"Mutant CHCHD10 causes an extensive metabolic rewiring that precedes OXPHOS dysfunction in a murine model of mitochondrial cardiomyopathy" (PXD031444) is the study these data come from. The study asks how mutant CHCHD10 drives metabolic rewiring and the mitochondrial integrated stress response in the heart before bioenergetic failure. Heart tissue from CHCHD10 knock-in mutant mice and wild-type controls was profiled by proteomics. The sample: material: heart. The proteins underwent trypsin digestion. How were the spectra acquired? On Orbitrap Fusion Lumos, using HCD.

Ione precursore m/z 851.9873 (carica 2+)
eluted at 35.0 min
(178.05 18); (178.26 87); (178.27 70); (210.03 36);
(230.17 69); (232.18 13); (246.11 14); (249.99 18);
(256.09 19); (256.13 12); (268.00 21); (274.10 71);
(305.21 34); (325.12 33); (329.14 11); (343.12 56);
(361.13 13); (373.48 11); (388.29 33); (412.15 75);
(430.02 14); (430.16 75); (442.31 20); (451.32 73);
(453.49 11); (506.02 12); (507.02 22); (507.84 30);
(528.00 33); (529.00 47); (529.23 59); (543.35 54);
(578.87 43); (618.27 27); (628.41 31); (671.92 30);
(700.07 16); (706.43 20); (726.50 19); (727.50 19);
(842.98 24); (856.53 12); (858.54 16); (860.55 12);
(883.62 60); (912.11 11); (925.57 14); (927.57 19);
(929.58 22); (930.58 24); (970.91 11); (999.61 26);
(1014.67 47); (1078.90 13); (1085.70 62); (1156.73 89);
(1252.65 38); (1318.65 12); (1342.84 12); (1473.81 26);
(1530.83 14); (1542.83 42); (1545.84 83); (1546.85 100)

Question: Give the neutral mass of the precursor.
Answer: The expression (m/z − 1.00728) × 2 evaluates to 1701.960 Da.

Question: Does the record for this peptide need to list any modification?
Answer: Yes. On the peptide: acetylation on the N-terminus, a TMTpro tag on K10 and a TMTpro tag on K11.

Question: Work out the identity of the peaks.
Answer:
451.32 → y1 +K(+304.21)
883.62 → y2 +K(+304.21)
1014.67 → y3 +M
1085.70 → y4 +A
1156.73 → y5 +A
578.87 → y5(2+)
628.41 → y6(2+) +V
1342.84 → y7 +S
671.92 → y7(2+)
274.10 → b3 +(+42.01)-SGS
361.13 → b4 +S
618.27 → b7 +SVA
1252.65 → b10 +AMK(+304.21)
706.43 → y8-H2O(2+)
256.09 → b3-H2O
343.12 → b4-H2O
430.16 → b5-H2O
529.23 → b6-H2O
246.11 → a3
842.98 → precursor-H2O(2+)
305.21 → cleaved tag

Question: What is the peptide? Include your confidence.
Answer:
1. (+42.01)-SGSSSVAAMK(+304.21)K(+304.21) [0.99]

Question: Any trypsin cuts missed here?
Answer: 1, C-terminal to K10.

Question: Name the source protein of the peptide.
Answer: Guanine nucleotide-binding protein G(I)/G(S)/G(O) subunit gamma-5 (Gng5, Q80SZ7), residues 2 to 12.

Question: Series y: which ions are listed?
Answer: y1, y2, y3, y4, y5, y6 and y7.